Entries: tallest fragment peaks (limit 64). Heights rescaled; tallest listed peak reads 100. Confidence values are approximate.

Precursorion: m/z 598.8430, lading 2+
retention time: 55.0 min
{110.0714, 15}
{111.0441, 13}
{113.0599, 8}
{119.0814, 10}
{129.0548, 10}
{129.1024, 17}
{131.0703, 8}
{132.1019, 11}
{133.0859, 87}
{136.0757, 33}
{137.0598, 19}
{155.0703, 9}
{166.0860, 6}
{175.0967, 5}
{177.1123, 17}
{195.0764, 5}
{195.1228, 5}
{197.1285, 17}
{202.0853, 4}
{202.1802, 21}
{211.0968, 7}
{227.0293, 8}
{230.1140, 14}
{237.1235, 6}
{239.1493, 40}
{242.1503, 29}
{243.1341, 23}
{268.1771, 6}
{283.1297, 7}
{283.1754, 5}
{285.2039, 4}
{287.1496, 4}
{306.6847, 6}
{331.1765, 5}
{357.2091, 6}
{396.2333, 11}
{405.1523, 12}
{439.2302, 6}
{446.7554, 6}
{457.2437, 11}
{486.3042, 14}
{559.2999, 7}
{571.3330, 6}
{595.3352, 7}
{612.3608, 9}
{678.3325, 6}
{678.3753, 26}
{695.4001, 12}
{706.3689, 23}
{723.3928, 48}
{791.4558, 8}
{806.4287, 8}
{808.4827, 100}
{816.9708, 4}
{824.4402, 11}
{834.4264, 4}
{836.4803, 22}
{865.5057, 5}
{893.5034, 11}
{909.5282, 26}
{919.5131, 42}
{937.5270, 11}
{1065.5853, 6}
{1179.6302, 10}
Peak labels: 132.1019 (y1) | 285.2039 (b2) | 595.3352 (b4) | 723.3928 (b5) | 836.4803 (b6) | 937.5270 (b7) | 1065.5853 (b8) | 242.1503 (y2-H2O) | 243.1341 (y2-NH3) | 268.1771 (b2-NH3) | 706.3689 (b5-NH3) | 919.5131 (b7-H2O) | 695.4001 (a5) | 808.4827 (a6) | 909.5282 (a7) | 136.0757 (imm Y)
Best candidate: KRYFQLTQL
How sure: 0.99
Lower-ranked matches: none
PTMs: none
Molecular formula: C56H89N15O14
Calculated monoisotopic mass: 1195.6713 Da
Error: +0.1 ppm
Intensity explained: 42%
Bond coverage: 6 of 8
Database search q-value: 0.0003
Source protein: Dedicator of cytokinesis protein 10 (DOCK10, Q96BY6)
Organism: Homo sapiens
Measured neutral mass: 1195.671 Da
Residues whose order the peaks leave open: K1-R2, Y3-F4

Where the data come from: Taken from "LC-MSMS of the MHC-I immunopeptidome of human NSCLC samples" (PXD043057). Organism(s): Homo sapiens. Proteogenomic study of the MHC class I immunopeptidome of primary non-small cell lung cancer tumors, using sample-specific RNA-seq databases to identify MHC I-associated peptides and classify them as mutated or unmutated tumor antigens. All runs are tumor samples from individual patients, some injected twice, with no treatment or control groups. Sample details: material: lung tumor tissue; clinical group: non-small cell lung carcinoma; extract: MHC class I immunoprecipitation (W6/32), eluted peptides. No protease was used to prepare these peptides. Instrument of acquisition: orbitrap.